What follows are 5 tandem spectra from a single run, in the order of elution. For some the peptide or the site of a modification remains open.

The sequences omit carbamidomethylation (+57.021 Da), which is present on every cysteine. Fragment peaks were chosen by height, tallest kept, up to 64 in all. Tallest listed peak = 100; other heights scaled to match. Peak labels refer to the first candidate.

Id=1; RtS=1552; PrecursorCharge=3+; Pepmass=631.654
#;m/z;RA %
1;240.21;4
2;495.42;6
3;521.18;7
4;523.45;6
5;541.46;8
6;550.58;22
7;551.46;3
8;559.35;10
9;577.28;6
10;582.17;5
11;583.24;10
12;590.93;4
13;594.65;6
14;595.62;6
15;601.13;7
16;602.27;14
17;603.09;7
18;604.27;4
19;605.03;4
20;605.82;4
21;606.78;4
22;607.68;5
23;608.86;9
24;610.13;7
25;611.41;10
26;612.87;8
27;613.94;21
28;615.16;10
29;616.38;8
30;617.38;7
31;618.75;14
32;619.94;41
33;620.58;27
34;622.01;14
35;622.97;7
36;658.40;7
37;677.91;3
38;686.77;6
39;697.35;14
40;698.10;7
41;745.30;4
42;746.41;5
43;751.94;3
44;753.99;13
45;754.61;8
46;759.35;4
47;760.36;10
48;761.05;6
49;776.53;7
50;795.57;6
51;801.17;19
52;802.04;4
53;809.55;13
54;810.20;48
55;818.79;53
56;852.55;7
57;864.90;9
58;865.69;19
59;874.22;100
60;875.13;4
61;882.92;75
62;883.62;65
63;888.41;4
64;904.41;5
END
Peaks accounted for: y5+ at 658.40; y6+ at 795.57; y7+ at 852.55; y8++ at 495.42; y9++ at 559.35; y11++ at 697.35; y12++ at 753.99; y13++ at 818.79; y14++ at 882.92; b6+ at 776.53; b7+ at 904.41; b10++ at 618.75; b12++ at 760.36; b13++ at 810.20; b14++ at 874.22; b6-NH3+ at 759.35; b13-H2O++ at 801.17; b14-H2O++ at 864.90; b14+++ or y14-H2O+++ at 583.24
Candidate: KEEIFEQHGHHFVQK
Posterior probability: 99%
Molecular formula: C86H125N25O24
Calculated mass: 1891.9329 Da
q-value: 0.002
Species: Saccharomyces cerevisiae

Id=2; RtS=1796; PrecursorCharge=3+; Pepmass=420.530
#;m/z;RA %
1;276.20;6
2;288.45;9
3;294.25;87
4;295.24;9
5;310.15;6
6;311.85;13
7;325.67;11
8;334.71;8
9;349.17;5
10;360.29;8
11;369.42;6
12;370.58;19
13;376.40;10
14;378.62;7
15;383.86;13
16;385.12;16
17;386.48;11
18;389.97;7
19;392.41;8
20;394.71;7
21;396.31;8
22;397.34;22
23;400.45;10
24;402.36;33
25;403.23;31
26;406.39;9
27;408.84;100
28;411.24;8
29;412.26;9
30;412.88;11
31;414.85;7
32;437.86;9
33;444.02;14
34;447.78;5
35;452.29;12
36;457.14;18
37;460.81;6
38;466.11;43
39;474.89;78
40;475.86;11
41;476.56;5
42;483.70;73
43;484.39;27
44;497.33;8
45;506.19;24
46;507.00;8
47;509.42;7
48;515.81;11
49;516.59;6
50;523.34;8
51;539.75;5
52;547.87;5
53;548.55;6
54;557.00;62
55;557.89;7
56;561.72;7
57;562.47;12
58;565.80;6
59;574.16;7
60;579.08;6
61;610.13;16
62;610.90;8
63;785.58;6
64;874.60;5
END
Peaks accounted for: y2+ at 294.25; y3+ at 408.84; y4+ at 523.34; y5+ at 610.13; y7++ at 437.86; y9++ at 557.00; b5++ at 325.67; b8++ at 483.70; y2-H2O+ at 276.20; b8-H2O++ at 474.89; y8++ or y4-NH3+ at 506.19
Candidate: FTHYTSNDFK
Posterior probability: 98%
Molecular formula: C58H78N14O18
Calculated mass: 1258.5619 Da
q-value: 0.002
Species: Saccharomyces cerevisiae

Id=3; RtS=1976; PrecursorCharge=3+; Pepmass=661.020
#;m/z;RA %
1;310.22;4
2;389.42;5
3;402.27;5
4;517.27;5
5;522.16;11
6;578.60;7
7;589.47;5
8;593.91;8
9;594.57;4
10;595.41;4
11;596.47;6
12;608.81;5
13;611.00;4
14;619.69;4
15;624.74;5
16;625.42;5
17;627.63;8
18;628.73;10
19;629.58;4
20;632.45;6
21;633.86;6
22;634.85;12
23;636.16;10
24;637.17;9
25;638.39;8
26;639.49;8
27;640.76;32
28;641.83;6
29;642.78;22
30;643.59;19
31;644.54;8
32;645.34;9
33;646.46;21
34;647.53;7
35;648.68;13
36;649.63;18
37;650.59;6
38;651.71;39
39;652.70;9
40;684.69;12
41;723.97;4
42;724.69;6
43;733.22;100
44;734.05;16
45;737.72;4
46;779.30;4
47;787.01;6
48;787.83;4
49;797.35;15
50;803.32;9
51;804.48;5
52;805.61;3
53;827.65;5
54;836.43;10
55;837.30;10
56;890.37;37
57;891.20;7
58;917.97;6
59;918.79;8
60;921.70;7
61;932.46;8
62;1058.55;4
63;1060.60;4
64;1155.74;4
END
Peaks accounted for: y2+ at 310.22; y5+ at 595.41; y7+ at 803.32; y8+ at 932.46; y9+ at 1060.60; y11++ at 636.16; y12++ at 684.69; y13++ at 733.22; y14++ at 797.35; y16++ at 890.37; y16+++ at 593.91; b5+ at 517.27; b9+ at 921.70; b15++ at 787.01; b16++ at 836.43; b17++ at 917.97; y17+++ or y11-NH3++ at 627.63; y7+ isotope at 804.48
Candidate: TTGEKPPPIQEHASVVYK
Posterior probability: 99%
Molecular formula: C89H141N23O28
Calculated mass: 1980.0316 Da
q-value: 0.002
Species: Saccharomyces cerevisiae

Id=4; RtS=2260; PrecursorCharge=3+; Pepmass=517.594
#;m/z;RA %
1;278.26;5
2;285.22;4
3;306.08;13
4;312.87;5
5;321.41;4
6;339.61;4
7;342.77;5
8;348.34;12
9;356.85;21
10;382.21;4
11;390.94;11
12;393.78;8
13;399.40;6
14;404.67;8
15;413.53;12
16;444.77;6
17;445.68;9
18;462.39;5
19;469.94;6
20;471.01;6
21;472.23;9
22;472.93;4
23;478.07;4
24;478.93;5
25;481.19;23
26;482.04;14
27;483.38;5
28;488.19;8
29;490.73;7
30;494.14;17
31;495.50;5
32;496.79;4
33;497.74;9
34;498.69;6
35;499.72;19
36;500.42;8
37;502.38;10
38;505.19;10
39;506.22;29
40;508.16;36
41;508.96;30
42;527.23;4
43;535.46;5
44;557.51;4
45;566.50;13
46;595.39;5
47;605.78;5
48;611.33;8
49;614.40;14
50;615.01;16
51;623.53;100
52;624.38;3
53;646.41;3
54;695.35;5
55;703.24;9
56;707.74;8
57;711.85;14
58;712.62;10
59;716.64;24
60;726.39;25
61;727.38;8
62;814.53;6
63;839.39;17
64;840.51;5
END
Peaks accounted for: y5+ at 611.33; y6+ at 726.39; y7+ at 839.39; y12++ at 711.85; b4+ at 527.23; b6++ at 356.85; b7++ at 413.53; b9++ at 535.46; y6+ isotope at 727.38; y7+ isotope at 840.51
Candidate: KNFHNAIDEFSTK
Posterior probability: 99%
Molecular formula: C69H103N19O22
Calculated mass: 1549.7525 Da
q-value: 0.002
Species: Saccharomyces cerevisiae

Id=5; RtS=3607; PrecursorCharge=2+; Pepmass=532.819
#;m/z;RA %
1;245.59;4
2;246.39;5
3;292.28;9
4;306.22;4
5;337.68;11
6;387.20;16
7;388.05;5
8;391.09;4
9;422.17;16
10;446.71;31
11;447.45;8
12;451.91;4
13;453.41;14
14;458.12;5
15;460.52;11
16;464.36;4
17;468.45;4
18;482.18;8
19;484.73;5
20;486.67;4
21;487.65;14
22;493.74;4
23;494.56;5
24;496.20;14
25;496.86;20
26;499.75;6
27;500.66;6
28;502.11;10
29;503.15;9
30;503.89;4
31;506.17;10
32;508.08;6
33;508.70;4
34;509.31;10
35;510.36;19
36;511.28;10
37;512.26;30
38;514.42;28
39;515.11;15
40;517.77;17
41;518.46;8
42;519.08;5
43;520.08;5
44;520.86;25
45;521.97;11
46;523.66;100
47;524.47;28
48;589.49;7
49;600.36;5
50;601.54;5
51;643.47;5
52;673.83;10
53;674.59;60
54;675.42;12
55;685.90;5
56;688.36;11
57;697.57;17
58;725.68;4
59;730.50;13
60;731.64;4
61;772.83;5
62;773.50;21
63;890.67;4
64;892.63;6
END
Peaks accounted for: no ion series assigned
Candidate: unidentified

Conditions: This sample is of Saccharomyces cerevisiae origin. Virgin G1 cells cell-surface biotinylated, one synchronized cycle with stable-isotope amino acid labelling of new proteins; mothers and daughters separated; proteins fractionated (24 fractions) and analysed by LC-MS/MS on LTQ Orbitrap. Conditions of this sample: run type: fraction series; material: mother cells; time: one synchronized cell cycle from virgin G1 cells; fraction: 14. The proteins underwent trypsin digestion. Analysis was carried out on LTQ Orbitrap. Expect fragment mass errors of up to 0.5 m/z.